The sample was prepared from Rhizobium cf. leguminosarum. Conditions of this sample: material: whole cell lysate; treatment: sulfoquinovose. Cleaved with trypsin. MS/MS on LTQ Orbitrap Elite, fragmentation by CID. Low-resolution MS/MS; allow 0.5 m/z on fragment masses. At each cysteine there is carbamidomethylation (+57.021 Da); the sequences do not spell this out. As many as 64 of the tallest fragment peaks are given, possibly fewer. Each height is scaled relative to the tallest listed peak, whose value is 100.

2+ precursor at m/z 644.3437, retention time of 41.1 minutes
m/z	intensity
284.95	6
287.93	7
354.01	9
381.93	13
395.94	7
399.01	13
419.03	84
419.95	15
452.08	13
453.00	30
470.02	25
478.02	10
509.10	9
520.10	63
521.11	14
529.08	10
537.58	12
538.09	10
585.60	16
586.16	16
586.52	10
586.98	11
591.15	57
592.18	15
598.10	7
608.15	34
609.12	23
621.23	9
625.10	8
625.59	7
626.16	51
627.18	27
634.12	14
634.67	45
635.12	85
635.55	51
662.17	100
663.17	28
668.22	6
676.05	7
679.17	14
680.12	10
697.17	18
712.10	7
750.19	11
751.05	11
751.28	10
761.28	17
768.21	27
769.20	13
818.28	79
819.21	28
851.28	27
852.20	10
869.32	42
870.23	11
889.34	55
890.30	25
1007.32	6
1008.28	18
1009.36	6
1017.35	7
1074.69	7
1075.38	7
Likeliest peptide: GGVGQAGVAATPFR, probability 99%
Elemental formula: C56H90N18O17; Calculated mass: 1286.6731 Da; Mass error: -0.2 ppm; Share of listed intensity explained: 75%; Order not fixed by the main ion series: G1-V3, P12-R14
Explained peaks:
419.03,y3
520.10,y4
591.15,y5
662.17,y6
761.28,y7
818.28,y8
889.34,y9
1017.35,y10
537.58,y11^2+
399.01,b5
470.02,b6
626.16,b8
697.17,b9
768.21,b10
869.32,b11
381.93,b5-NH3
452.08,b6-H2O
453.00,b6-NH3
608.15,b8-H2O
679.17,b9-H2O
750.19,b10-H2O
851.28,b11-H2O
598.10,a8
509.10,b7-H2O or y10^2+
635.12,prec-H2O^2+
419.95,y3 isotope
521.11,y4 isotope
592.18,y5 isotope
627.18,b8 isotope
663.17,y6 isotope
769.20,b10 isotope
819.21,y8 isotope
852.20,b11-H2O isotope
870.23,b11 isotope
890.30,y9 isotope